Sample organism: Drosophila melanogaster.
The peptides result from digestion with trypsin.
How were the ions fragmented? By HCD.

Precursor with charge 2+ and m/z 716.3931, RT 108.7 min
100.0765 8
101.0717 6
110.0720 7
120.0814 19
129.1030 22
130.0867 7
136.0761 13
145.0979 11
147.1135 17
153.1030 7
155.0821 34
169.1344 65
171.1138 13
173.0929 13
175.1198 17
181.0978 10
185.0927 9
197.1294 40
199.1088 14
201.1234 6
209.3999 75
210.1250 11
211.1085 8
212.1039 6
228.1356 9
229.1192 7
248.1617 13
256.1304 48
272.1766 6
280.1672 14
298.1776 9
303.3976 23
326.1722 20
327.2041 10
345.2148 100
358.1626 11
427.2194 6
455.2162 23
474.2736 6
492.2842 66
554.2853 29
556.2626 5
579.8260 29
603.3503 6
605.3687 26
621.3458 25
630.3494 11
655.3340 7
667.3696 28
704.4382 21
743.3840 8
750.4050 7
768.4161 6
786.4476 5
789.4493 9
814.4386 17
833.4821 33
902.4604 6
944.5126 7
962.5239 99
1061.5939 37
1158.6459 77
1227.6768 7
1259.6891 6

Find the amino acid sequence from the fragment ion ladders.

From precursor m/z 716.3931 and charge 2+, the neutral mass comes to 1430.772 Da.

y ladder as read from the C-terminus, with water plus a proton (19.018) as the base:
y1 147.1135: +128.0957 = K
y2 248.1617: +101.0482 = T
y3 345.2148: +97.0531 = P
y4 492.2842: +147.0694 = F
y5 605.3687: +113.0845 = L/I
y6 704.4382: +99.0695 = V
y7 833.4821: +129.0439 = E
y8 962.5239: +129.0418 = E
y9 1061.5939: +99.0700 = V
y10 1158.6459: +97.0520 = P
y11 1259.6891: +101.0432 = T
From the last y ion up to MH+: 172.09 = tentatively A + T, order unknown

So far the sequence reads [172.09 Da]TPVEEVLFPTK, with masses in place of the unread parts. L stands for leucine or isoleucine, which have the same mass.

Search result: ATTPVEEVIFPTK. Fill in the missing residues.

172.09 = AT (calculated 172.085)
The peptide's calculated mass is 1430.766 Da.

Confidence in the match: 0.99
Peak assignments: {"y1": 147.1135, "y2": 248.1617, "y3": 345.2148, "y4": 492.2842, "y5": 605.3687, "y6": 704.4382, "y7": 833.4821, "y8": 962.5239, "y9": 1061.5939, "y10": 1158.6459, "y10²⁺": 579.8260, "y11": 1259.6891, "y11²⁺": 630.3494, "b2": 173.0929, "y1-H2O": 129.1030, "y1-NH3": 130.0867, "y3-H2O": 327.2041, "y4-H2O": 474.2736, "y8-H2O": 944.5126, "y11-H2O²⁺": 621.3458, "b2-H2O": 155.0821, "b3-H2O": 256.1304, "a2": 145.0979, "int. PV-CO": 169.1344, "int. TP-CO": 171.1138, "int. TP-H2O": 181.0978, "int. PV": 197.1294, "int. TP": 199.1088, "int. VE-CO": 201.1234, "int. VE-H2O": 211.1085, "int. VE": 229.1192, "int. TPV-H2O": 280.1672, "int. TPV": 298.1776, "int. PVE": 326.1722, "int. VEE": 358.1626, "int. TPVE": 427.2194, "int. PVEE": 455.2162, "int. PVEEV": 554.2853, "int. PVEEVI": 667.3696, "imm F": 120.0814}